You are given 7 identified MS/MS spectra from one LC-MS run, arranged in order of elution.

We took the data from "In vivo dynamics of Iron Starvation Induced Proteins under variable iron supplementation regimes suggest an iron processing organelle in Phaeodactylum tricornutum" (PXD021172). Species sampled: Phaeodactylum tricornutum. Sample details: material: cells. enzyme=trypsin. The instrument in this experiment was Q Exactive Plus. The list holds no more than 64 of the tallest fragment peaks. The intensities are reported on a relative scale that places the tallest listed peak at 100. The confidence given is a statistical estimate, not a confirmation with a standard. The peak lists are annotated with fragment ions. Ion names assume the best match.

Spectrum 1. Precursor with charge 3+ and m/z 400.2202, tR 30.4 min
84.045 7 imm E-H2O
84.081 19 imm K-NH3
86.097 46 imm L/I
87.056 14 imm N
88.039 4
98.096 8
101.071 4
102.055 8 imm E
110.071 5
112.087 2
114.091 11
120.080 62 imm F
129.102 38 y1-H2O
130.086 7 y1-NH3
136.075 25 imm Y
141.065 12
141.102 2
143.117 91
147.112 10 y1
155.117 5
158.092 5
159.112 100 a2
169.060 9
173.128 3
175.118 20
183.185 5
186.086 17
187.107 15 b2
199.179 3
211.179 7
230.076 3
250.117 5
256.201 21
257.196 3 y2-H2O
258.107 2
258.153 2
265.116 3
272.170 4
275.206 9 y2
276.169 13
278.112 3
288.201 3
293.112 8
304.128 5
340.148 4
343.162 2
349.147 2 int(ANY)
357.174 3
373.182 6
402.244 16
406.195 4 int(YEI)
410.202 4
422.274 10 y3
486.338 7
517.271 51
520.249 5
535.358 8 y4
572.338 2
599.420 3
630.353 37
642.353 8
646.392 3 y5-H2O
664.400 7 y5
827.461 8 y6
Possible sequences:
#1 SVANYEIFKK [0.99]
PTMs: none; Backbone bonds with an ion: 7 of 9

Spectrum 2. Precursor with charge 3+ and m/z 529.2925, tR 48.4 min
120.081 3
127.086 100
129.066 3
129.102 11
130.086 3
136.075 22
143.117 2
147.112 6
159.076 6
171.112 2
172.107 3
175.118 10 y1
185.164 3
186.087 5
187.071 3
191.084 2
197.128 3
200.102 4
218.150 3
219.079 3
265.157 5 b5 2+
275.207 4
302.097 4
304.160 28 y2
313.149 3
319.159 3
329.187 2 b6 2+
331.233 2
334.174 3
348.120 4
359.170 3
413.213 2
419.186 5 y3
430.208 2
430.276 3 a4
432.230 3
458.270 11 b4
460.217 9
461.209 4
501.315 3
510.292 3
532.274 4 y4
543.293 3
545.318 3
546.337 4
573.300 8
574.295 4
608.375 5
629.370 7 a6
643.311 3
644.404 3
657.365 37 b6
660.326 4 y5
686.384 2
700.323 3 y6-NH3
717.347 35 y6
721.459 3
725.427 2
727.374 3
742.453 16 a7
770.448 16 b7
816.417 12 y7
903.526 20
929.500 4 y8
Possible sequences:
#1 RSTIAQLVGQLDER [0.99]
PTMs: none; Backbone bonds with an ion: 10 of 13

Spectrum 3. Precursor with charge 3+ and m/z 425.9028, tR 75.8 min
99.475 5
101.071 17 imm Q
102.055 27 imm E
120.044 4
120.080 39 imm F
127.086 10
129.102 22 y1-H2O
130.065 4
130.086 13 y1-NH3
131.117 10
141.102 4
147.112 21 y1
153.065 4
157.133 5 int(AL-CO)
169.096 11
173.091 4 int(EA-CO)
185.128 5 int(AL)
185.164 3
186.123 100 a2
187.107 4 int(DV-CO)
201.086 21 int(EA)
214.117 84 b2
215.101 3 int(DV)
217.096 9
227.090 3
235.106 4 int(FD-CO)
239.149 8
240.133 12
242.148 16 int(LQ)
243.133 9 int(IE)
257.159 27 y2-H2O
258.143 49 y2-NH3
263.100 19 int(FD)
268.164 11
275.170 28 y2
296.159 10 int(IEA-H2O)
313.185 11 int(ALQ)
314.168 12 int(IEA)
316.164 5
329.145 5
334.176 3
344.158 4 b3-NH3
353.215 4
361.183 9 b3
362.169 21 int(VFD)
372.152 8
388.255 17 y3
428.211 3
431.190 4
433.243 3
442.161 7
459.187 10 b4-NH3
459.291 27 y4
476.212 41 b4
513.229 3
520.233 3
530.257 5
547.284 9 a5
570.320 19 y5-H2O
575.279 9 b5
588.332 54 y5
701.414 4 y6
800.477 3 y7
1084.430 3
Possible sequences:
#1 NVFDVIEALQK [0.99]
PTMs: none; Backbone bonds with an ion: 9 of 10

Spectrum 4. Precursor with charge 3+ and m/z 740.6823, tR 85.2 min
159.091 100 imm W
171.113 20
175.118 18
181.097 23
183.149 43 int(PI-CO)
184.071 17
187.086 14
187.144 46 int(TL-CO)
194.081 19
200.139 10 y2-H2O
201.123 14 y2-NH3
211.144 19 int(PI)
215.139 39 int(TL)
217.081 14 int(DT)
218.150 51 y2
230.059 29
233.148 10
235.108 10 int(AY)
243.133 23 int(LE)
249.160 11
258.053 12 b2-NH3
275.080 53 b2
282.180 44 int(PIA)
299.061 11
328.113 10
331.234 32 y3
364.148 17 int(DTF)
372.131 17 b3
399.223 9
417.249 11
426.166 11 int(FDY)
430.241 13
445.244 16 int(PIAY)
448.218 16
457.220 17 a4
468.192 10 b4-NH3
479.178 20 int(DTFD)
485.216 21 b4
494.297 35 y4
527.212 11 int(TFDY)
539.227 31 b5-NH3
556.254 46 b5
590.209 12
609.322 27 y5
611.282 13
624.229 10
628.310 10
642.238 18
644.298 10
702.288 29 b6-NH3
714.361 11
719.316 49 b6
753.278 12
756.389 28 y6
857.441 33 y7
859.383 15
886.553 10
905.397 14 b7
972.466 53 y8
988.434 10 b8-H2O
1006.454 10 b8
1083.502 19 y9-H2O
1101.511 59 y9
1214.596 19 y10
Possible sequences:
#1 C[+57.0215]NPIAYWTLEDTFDYIAK [0.99]
PTMs: carbamidomethylation on C1; Backbone bonds with an ion: 15 of 17

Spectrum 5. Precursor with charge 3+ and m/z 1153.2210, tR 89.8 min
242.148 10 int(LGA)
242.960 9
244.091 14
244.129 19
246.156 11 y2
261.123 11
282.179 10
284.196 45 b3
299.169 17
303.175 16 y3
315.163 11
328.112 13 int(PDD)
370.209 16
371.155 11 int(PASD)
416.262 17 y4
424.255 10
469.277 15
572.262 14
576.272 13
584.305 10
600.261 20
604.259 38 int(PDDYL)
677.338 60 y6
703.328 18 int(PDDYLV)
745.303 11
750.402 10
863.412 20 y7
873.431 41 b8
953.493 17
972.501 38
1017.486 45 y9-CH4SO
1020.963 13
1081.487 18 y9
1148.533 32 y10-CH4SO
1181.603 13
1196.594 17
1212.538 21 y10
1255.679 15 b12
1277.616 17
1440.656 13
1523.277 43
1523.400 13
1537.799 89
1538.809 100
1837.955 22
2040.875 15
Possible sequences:
#1 ILGVPDDYLVGIVPASDTGAYEMAM[+15.9949]WNM[+15.9949]LGAR [0.85]
#2 anything else [0.15]
PTMs: oxidation on M25 and oxidation on M28; Backbone bonds with an ion: 10 of 31

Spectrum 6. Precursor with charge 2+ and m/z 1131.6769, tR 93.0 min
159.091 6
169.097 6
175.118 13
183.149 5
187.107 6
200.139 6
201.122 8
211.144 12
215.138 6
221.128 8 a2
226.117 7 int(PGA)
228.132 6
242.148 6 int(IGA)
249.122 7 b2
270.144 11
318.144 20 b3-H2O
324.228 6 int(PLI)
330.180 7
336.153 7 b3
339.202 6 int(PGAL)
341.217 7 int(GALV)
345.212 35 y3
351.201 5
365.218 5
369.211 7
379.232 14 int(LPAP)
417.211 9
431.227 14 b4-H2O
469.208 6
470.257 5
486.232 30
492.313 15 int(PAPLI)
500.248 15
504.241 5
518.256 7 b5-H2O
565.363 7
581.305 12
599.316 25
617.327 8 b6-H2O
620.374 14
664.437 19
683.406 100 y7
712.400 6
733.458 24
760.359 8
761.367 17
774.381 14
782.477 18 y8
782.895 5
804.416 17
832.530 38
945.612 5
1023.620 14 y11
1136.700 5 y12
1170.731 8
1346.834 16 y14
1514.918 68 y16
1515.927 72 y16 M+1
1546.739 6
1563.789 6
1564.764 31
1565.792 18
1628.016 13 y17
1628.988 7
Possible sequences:
#1 TFSLSVLPAPLIGALVPGALPTK [0.90]
PTMs: none; Backbone bonds with an ion: 10 of 22

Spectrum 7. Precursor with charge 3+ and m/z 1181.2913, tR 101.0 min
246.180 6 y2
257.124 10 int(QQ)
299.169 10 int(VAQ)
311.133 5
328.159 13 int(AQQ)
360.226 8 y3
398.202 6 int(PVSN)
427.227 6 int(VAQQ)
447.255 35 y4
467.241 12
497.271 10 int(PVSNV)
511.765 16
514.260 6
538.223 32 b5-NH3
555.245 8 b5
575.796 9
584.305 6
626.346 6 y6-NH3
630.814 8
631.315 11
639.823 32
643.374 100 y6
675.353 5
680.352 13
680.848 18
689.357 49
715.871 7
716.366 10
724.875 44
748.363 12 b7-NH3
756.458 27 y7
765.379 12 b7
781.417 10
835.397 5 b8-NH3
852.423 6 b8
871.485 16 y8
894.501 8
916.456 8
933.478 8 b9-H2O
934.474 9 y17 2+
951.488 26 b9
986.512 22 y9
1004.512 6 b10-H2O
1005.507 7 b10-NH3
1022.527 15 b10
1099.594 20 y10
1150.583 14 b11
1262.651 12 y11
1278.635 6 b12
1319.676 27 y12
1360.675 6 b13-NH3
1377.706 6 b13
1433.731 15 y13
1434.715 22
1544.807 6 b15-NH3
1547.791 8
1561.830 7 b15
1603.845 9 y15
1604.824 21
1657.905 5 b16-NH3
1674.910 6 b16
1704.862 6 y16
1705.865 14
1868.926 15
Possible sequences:
#1 QPQNSPLSVAQQVALIYTGINGYLDDLPVSNVK [0.99]
PTMs: none; Backbone bonds with an ion: 23 of 32